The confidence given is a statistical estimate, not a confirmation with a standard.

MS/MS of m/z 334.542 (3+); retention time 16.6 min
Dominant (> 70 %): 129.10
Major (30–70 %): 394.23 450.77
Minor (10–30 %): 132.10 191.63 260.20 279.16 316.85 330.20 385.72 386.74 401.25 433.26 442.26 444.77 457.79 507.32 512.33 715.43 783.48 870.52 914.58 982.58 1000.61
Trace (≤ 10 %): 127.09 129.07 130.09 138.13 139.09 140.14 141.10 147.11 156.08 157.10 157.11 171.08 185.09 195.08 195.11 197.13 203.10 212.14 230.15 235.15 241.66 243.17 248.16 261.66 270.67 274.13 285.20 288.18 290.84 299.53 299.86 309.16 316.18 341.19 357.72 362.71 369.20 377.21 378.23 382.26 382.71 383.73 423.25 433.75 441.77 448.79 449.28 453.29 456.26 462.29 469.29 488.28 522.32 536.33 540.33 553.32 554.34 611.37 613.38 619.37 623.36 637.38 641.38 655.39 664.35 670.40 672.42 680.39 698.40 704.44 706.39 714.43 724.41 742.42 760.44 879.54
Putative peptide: KRPSSVKSL (98%)
Modifications: none
Intensity explained: 16%
From protein: Protein KIBRA (WWC1, Q8IX03)
Residues: 971-979
Organism: Homo sapiens
Peak assignments: 132.10 -> y1, 191.63 -> b3++, 235.15 -> b4++, 285.20 -> b2, 330.20 -> y3-NH3, 382.26 -> b3, 383.73 -> b7-NH3++, 469.29 -> b4, 637.38 -> b6-H2O, 655.39 -> b6, 783.48 -> b7, 870.52 -> b8

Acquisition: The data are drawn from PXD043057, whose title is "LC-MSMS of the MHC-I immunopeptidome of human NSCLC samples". Material from Homo sapiens was analysed. Sample conditions: material: lung tumor tissue; clinical group: non-small cell lung carcinoma; extract: MHC class I immunoprecipitation (W6/32), eluted peptides. Which protease was used? None; the peptides were measured undigested. Instrument for these spectra: orbitrap.